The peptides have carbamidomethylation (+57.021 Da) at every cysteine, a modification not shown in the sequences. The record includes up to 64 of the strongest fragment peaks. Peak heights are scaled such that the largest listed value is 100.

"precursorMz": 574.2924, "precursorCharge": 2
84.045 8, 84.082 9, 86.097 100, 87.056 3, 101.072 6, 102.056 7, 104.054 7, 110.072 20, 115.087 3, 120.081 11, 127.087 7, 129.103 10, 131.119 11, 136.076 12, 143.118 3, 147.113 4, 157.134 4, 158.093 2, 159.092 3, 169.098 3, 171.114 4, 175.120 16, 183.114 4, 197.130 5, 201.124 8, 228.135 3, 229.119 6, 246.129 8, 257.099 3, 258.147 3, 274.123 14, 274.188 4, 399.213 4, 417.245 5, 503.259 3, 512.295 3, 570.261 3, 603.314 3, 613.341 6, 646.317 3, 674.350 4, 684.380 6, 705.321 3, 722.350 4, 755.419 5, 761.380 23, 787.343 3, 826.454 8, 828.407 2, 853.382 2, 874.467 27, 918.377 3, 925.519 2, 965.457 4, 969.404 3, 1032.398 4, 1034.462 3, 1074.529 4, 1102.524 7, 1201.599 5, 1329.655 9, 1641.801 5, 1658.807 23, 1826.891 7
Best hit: LCLSAADIER 0.99
Mods: only the fixed ones
Elemental formula: C47H82N14O17S
Theoretical neutral mass: 1146.5703 Da
Precursor mass error: -0.1 ppm
Intensity explained: 43%
Precursor neutral mass: 1146.570 Da
Peaks accounted for: L/I immonium at 86.097, y8 at 874.467, y7 at 761.380, y1 at 175.120, b2 at 274.123, E-H2O immonium at 84.045, a2 at 246.129, E immonium at 102.056, y3 at 417.245, y6 at 674.350, y5 at 603.314, y1-NH3 at 158.093

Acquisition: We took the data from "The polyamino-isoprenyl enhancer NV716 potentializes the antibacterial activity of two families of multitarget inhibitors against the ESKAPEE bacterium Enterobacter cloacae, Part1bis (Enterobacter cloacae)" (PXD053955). Species: Enterobacter cloacae. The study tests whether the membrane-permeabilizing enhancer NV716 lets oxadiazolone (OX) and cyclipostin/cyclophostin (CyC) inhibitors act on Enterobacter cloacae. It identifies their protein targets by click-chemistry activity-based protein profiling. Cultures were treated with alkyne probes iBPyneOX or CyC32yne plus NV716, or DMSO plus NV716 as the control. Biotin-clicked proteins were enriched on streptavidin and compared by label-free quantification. Cells treated overnight with probe plus NV716 were bead-lysed, clicked to desthiobiotin-PEG3-azide and enriched on streptavidin. Proteins ran briefly into a NuPAGE gel and were trypsin digested. LC-MS/MS ran on a Q Exactive Plus with HCD, label-free quantification. Sample conditions: strain: ATCC 23355; material: cell lysate; extract: streptavidin enrichment of click-labelled proteins. Proteolytic enzyme: trypsin. The measurements were made on Q Exactive Plus. The software merged each recognised isotope cluster into one peak at charge 1.